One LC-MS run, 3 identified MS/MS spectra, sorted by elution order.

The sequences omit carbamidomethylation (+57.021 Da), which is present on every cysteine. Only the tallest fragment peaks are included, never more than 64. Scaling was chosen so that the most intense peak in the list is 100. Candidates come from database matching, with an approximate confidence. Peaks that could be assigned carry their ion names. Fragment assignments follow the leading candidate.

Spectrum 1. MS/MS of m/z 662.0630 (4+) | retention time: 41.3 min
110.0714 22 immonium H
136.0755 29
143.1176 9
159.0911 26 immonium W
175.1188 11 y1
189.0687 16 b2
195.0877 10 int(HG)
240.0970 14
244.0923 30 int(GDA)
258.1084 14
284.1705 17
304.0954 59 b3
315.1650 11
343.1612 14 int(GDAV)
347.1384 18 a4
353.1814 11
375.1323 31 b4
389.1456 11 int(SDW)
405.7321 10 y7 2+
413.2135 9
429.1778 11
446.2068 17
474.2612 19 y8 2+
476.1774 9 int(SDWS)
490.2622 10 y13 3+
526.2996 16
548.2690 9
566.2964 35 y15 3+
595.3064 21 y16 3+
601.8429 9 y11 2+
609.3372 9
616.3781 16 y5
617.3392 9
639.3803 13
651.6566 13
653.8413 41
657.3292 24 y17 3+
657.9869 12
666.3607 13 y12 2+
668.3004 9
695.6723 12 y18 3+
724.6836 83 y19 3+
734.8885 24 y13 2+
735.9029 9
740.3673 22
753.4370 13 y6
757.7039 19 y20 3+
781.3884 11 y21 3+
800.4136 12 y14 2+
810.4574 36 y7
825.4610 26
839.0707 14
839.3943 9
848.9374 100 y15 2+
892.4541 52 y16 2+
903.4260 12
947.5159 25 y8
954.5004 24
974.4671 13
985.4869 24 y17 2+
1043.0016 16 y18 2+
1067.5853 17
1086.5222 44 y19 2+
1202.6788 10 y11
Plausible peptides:
1. MGDAVSDWSPMHEAAIHGHQLSLR, confident
Calculated mass: 2644.2275 Da; Protein: Ankyrin repeat and SOCS box protein 9 (ASB9, Q96DX5); Location: 30-53; Protein's organism: Homo sapiens
Probable second peptide in the scan: EQIEWLIEHK, charge 2, m/z 662.85; its peaks: 258.1084 [b2] | 284.1705 [y2] | 413.2135 [y3] | 526.2996 [y4] | 639.3803 [y5] | 825.4610 [y6] | 954.5004 [y7] | 1067.5853 [y8]

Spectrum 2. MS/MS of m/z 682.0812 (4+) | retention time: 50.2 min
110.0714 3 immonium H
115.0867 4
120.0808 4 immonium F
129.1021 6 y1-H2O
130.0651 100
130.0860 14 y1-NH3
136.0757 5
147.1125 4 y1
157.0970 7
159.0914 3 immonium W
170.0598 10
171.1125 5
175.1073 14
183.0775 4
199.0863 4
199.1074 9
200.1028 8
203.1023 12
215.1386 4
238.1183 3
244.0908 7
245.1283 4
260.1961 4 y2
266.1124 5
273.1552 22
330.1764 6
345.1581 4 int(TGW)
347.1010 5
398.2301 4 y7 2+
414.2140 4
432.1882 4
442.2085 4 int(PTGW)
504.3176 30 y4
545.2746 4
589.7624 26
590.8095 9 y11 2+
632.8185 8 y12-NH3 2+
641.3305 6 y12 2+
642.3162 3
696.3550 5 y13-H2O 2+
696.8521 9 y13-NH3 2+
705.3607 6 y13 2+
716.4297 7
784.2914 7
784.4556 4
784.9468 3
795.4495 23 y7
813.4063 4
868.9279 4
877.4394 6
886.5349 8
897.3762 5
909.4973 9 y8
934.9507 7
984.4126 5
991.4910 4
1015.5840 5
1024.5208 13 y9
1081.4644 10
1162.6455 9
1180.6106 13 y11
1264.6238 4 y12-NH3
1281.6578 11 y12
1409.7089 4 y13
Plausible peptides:
1. [+43.0058]-TPTGWTLDQCIQTGVDNPGHPFIK, fairly confident
Calculated mass: 2724.2966 Da; Protein: Creatine kinase U-type, mitochondrial (CKMT1A, P12532); Location: 80-103; Protein's organism: Homo sapiens

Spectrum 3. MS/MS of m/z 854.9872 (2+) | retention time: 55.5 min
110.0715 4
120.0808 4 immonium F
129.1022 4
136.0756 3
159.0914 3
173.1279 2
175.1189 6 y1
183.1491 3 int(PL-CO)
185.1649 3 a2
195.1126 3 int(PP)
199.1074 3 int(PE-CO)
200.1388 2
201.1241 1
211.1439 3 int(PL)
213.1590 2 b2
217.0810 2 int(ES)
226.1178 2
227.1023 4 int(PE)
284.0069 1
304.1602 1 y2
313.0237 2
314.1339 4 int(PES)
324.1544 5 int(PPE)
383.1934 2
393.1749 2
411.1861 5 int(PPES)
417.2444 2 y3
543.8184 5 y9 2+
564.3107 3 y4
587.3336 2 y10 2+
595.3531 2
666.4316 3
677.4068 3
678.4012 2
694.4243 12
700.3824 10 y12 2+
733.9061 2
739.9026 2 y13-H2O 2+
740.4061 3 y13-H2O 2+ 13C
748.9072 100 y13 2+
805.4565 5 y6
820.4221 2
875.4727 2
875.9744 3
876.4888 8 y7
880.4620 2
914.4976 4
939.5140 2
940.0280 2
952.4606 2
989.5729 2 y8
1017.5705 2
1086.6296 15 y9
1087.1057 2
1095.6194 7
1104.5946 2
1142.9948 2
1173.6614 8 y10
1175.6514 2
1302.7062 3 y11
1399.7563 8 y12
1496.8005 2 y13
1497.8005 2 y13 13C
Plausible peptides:
1. LVPPESPLAQLFLER, confident
Calculated mass: 1707.9560 Da; Protein: Ankyrin repeat and SOCS box protein 9 (ASB9, Q96DX5); Location: 238-252; Protein's organism: Homo sapiens

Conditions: organism=Homo sapiens. The technique used to fragment the peptides was HCD.